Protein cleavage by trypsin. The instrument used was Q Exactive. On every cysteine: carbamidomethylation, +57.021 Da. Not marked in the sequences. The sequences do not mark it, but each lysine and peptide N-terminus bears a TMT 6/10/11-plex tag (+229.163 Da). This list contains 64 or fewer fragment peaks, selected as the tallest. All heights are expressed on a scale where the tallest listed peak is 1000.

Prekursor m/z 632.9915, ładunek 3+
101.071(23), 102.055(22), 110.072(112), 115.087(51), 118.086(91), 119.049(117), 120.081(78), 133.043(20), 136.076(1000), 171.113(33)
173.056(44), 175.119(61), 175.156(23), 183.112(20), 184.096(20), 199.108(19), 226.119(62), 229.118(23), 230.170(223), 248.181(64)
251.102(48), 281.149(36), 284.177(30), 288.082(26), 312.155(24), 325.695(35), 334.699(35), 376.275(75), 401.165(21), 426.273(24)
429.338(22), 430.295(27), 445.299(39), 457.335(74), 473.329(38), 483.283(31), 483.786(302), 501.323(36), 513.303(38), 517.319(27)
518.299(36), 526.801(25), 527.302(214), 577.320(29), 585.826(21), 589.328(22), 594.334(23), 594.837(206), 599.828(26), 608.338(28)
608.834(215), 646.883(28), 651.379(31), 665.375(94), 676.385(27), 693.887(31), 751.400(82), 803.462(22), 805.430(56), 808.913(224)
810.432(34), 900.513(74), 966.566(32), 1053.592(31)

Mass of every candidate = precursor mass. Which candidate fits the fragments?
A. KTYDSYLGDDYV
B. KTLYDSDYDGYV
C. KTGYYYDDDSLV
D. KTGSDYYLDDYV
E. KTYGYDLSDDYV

The answer is A. Matches among the b and y ions: 12 for A, 3 for B, 1 for C, 5 for D and 6 for E.

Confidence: 99%
Marked peaks: 118.086: y1 | 136.076: imm. Y | 171.113: int. LG | 173.056: int. GD | 230.170: cleaved tag | 251.102: int. SY | 281.149: y2 | 288.082: int. GDD | 401.165: int. LGDD | 426.273: b3^2 | 483.786: b4^2 | 518.299: b5-18^2 | 527.302: b5^2 | 599.828: b6-18^2 | 608.834: b6^2 | 665.375: b7^2 | 693.887: b8^2 | 751.400: b9^2 | 808.913: b10^2 | 966.566: b4 | 1053.592: b5